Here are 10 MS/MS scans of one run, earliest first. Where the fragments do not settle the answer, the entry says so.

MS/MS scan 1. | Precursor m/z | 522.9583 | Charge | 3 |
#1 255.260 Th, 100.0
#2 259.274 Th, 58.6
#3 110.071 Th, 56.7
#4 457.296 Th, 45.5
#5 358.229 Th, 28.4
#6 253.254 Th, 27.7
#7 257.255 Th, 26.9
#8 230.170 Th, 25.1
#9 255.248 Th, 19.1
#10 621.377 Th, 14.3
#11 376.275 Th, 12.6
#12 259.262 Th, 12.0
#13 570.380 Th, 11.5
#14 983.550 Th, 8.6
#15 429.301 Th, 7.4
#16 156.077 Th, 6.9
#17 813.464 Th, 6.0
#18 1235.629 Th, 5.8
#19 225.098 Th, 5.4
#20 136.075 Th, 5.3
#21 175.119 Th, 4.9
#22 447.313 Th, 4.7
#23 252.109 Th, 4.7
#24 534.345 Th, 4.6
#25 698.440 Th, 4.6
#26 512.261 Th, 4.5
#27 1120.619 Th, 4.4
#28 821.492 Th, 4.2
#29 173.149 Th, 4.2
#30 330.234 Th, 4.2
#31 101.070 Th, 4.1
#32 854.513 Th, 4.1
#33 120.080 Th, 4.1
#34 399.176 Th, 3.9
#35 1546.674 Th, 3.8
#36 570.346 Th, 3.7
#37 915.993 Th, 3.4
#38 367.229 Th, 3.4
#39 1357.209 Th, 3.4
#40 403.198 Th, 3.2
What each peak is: y1 376.28, y2 447.31, y3 534.35, y4 621.38, y6 821.49, b2 252.11, b3 399.18, b4 512.26, y2-H2O 429.30, H immonium 110.07, F immonium 120.08, intact tag 230.17
Best candidate: HNFIPHSLSSAK(+229.16)
Confidence: 0.98
Chemical formula: C68[13C]4H112N19[15N]O19; Error: +0.9 ppm; Explained intensity: 26%; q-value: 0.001

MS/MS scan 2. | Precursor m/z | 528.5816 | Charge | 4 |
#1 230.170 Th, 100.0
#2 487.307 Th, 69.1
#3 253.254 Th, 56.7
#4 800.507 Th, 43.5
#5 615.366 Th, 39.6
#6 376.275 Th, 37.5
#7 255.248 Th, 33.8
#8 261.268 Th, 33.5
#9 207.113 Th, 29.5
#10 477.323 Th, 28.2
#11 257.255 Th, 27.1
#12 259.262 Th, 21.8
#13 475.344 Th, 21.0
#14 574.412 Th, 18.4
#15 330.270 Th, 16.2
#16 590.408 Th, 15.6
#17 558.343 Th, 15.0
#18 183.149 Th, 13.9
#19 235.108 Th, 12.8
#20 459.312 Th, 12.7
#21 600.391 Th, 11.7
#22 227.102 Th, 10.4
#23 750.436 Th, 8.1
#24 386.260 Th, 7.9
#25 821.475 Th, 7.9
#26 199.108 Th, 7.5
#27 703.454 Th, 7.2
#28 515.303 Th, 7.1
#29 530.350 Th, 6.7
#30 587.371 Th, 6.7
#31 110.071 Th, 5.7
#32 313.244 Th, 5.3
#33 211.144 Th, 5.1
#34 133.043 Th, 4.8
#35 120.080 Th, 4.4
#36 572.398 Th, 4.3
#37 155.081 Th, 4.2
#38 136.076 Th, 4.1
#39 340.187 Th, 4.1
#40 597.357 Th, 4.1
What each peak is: y1 376.28, y2 475.34, y3 574.41, y4 703.45, y5 800.51, b2 487.31, b3 558.34, b4 615.37, b4-H2O 597.36, a1 330.27, a2 459.31, a3 530.35, a4 587.37, internal PLE 340.19, internal LEK(+229.16) 600.39, intact tag 230.17
Best candidate: K(+229.16)EAGPLEK(+229.16)PEVVK(+229.16)
Confidence: 0.90
Not ruled out: (+229.16)-KEAGPLEK(+229.16)PEVVK(+229.16) 0.10
Chemical formula: C88[13C]12H170N19[15N]3O26; Error: +0.1 ppm; Explained intensity: 53%; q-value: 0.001

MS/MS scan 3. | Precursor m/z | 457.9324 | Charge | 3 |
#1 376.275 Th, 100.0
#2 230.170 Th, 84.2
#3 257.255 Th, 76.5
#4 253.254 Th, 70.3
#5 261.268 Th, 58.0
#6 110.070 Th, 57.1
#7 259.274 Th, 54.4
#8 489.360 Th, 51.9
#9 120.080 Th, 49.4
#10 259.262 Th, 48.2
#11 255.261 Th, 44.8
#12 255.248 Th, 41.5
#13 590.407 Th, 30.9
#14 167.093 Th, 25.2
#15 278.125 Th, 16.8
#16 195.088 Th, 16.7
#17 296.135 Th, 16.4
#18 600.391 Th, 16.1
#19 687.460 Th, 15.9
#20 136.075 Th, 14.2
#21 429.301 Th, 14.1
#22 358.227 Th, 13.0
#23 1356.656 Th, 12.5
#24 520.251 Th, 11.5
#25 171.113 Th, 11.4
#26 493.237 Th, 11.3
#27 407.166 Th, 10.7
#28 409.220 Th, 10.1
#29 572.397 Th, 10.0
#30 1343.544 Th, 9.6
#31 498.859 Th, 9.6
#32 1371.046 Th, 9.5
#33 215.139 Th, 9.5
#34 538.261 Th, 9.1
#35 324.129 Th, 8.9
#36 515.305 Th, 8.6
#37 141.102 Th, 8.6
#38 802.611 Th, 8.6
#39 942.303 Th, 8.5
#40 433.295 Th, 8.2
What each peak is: y1 376.28, y2 489.36, y3 590.41, y4 687.46, b5 538.26, y3-H2O 572.40, b5-H2O 520.25, a2 215.14, internal GHT-H2O 278.13, internal GHT 296.14, internal EGH 324.13, H immonium 110.07, F immonium 120.08, intact tag 230.17
Best candidate: LEGHTFPTLK(+229.16)
Confidence: 0.99
Chemical formula: C61[13C]4H103N14[15N]O17; Error: -0.5 ppm; Explained intensity: 43%; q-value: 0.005

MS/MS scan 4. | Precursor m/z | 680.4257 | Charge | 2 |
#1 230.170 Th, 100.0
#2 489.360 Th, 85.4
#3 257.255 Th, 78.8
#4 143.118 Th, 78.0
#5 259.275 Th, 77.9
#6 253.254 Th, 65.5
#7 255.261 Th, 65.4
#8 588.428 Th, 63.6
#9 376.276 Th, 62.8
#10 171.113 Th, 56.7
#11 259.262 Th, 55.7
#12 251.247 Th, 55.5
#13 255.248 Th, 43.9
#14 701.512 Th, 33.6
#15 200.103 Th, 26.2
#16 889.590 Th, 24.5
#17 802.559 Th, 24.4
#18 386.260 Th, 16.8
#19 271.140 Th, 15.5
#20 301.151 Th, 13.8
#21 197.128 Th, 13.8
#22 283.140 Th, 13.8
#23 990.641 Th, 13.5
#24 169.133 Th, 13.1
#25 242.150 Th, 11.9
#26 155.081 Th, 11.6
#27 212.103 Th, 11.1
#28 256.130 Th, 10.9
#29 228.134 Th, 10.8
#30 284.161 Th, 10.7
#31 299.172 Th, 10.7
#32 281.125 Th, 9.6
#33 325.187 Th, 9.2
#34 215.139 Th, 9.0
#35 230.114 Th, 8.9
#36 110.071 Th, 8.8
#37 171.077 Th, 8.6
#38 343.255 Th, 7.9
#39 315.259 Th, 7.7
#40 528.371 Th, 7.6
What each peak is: y1 376.28, y2 489.36, y3 588.43, y4 701.51, y5 802.56, y6 889.59, y7 990.64, b2 171.11, b3 242.15, b4 299.17, a2 143.12, internal AGA 200.10, internal GAT-H2O 212.10, internal VAG 228.13, internal GAT 230.11, internal AGAT 301.15, intact tag 230.17
Best candidate: AVAGATSTLVLK(+229.16)
Confidence: 0.99
Chemical formula: C58[13C]4H111N14[15N]O18; Error: +2.4 ppm; Explained intensity: 51%; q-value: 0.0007

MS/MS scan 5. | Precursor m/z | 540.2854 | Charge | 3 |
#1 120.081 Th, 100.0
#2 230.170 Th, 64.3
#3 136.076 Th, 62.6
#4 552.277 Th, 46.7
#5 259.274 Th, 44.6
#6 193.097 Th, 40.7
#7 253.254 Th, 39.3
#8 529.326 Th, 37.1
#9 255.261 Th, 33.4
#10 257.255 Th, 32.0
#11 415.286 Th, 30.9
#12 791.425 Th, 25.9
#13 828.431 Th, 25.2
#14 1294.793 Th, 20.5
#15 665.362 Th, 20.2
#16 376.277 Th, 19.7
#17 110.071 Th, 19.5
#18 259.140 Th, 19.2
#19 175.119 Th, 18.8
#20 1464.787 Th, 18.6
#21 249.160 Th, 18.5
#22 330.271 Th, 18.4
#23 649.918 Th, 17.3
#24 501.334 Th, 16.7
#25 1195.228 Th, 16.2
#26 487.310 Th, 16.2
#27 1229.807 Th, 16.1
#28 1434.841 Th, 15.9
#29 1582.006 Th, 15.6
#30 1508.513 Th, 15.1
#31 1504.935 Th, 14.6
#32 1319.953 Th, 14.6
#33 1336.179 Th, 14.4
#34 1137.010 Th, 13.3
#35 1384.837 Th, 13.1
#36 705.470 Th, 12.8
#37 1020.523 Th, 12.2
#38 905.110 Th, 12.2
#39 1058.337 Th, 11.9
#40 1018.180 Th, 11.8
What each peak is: y1 175.12, y4 552.28, y5 665.36, y6 828.43, b2 415.29, b3 529.33, b5 791.43, y2-NH3 259.14, a1 330.27, a3 501.33, F immonium 120.08, Y immonium 136.08, intact tag 230.17
Best candidate: K(+229.16)GNFDYLEFTR
Confidence: 0.90
Chemical formula: C72[13C]4H112N17[15N]O21; Error: -0.6 ppm; Explained intensity: 48%; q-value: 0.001

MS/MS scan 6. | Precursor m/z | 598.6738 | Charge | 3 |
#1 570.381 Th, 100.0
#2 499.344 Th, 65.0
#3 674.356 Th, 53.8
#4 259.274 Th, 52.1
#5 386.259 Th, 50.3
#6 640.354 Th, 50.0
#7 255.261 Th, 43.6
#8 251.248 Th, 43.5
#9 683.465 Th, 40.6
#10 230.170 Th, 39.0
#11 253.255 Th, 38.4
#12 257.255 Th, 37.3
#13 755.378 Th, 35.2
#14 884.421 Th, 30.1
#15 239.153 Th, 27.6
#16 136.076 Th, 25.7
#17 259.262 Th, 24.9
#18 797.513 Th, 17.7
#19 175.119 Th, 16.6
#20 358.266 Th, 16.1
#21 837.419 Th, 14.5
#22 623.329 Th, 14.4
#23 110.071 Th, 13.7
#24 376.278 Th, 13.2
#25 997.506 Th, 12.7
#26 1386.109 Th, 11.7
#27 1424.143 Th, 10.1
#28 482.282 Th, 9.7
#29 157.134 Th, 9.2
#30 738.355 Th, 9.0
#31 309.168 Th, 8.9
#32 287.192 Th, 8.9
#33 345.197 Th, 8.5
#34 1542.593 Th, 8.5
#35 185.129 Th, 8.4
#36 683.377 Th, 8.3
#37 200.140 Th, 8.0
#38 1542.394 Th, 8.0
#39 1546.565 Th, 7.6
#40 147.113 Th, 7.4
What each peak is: y1 175.12, y3 482.28, y5 640.35, y6 755.38, y7 884.42, y8 997.51, b1 287.19, b2 386.26, b3 499.34, b4 570.38, b5 683.47, b6 797.51, y5-NH3 623.33, y6-NH3 738.36, a2 358.27, internal IA-CO 157.13, internal IA 185.13, H immonium 110.07, intact tag 230.17
Best candidate: (+229.16)-GVIALNLEDGTIH(+57.02)R
Confidence: 0.75

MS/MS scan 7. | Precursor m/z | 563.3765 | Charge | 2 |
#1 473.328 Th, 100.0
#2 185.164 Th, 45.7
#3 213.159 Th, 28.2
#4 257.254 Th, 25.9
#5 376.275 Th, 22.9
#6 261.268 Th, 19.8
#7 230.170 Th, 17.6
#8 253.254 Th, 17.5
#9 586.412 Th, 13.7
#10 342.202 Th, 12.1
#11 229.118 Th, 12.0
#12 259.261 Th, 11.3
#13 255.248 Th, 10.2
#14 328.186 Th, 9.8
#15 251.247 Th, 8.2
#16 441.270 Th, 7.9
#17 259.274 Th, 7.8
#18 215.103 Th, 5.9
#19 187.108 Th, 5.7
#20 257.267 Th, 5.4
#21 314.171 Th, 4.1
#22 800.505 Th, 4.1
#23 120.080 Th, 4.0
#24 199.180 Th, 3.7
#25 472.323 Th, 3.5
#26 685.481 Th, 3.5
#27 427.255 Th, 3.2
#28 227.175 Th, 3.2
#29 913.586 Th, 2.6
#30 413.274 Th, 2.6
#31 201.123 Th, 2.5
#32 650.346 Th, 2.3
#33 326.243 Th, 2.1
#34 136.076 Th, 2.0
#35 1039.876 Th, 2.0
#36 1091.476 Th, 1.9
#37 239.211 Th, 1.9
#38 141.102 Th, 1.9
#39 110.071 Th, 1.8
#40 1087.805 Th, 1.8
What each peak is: y1 376.28, y2 473.33, y3 586.41, y4 685.48, y5 800.51, y6 913.59, b2 213.16, b3 326.24, b4 441.27, a2 185.16, a4 413.27, internal DV-CO 187.11, internal LL-CO 199.18, internal LD-CO 201.12, internal DV 215.10, internal LL 227.18, internal LD 229.12, internal LDV 328.19, internal LLD 342.20, intact tag 230.17
Best candidate: VLLDVIPK(+229.16)
Confidence: 0.99
Chemical formula: C51[13C]4H97N10[15N]O13; Error: +1.1 ppm; Explained intensity: 69%; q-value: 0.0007

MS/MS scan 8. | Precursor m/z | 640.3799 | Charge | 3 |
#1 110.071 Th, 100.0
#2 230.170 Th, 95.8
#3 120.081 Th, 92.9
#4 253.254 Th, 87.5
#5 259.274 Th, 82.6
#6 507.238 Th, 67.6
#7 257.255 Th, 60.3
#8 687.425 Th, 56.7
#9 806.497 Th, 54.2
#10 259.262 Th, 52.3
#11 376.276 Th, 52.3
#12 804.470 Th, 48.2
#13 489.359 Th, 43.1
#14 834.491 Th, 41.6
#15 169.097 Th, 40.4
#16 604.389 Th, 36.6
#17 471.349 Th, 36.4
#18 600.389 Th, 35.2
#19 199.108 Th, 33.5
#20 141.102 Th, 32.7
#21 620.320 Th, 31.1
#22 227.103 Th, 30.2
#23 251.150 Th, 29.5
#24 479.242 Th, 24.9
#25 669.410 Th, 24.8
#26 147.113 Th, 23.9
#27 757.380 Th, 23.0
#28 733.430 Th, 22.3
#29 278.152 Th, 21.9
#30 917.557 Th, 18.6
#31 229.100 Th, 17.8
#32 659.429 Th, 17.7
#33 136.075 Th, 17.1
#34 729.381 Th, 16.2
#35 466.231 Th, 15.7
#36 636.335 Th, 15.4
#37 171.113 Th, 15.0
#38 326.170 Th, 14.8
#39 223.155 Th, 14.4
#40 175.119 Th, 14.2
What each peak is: y1 376.28, y2 489.36, y3 604.39, y4 733.43, y5 804.47, y6 917.56, b2 471.35, b3 600.39, b4 687.43, b5 834.49, b4-H2O 669.41, a4 659.43, a5 806.50, F immonium 120.08, intact tag 230.17
Best candidate: K(+229.16)LESFPALAEDLK(+229.16)
Confidence: 0.98
Chemical formula: C83[13C]8H149N17[15N]2O25; Error: -0.1 ppm; Explained intensity: 43%; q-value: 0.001

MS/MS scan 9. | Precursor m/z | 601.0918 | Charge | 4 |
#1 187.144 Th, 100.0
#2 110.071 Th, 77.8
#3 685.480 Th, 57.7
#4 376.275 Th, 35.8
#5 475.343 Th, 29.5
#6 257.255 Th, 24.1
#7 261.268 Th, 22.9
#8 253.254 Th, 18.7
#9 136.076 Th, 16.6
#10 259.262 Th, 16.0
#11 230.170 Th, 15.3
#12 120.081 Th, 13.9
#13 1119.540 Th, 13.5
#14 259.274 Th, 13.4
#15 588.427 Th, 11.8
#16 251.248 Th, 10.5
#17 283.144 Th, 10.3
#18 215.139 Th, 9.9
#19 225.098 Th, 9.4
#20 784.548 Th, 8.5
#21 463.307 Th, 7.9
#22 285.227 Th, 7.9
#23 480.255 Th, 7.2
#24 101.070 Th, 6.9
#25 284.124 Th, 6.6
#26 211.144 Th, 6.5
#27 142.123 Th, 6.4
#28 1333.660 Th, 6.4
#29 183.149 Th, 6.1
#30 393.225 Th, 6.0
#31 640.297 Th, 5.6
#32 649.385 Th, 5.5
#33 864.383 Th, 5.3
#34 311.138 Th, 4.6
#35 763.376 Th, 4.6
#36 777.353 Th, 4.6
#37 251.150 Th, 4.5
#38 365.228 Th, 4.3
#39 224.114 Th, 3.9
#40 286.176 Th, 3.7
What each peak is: y1 376.28, y2 475.34, y3 588.43, y4 685.48, y5 784.55, b2 215.14, b3 286.18, b10-H2O²⁺ 480.26, a2 187.14, internal PL-CO 183.15, internal PL 211.14, internal HS 225.10, internal LH 251.15, internal PAD 284.12, internal AALH 393.23, internal PADLEN 640.30, H immonium 110.07, F immonium 120.08, intact tag 230.17
Best candidate: TIAALHSPADLENHFVPLVK(+229.16)
Confidence: 0.90
Chemical formula: C108[13C]4H178N27[15N]O30; Error: +0.5 ppm; Explained intensity: 66%; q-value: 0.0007

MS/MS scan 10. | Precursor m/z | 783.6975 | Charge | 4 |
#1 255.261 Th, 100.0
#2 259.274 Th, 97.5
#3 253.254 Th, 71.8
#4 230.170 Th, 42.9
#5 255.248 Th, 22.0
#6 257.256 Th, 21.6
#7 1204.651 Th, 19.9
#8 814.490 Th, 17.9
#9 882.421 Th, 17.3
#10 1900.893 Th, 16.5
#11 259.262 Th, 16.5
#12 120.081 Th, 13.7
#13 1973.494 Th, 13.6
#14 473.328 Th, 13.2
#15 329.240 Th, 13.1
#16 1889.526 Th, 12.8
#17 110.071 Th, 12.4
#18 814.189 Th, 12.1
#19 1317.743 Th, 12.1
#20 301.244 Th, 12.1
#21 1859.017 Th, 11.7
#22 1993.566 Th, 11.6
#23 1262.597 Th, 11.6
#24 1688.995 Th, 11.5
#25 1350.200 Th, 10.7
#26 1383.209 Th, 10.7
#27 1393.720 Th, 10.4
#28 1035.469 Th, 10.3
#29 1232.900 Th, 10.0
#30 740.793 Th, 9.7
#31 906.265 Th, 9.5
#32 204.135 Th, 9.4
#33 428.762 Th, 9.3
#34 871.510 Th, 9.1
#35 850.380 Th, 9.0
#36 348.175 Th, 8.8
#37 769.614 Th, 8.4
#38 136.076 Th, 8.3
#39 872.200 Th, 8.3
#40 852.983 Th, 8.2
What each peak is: y2 473.33, y8 1204.65, y9 1317.74, b1 329.24, b6 814.49, b7 871.51, a1 301.24, F immonium 120.08, intact tag 230.17
Best candidate: (+229.16)-VILGSDGK(+229.16)VDIEELPEDSFRPK(+229.16) at M+1
Confidence: 0.90
Chemical formula: C132[13C]12H235N30[15N]3O43; Explained intensity: 20%

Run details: Sample origin: Mytilus galloprovincialis. Digested with trypsin. Analysis was carried out on LTQ Orbitrap Elite.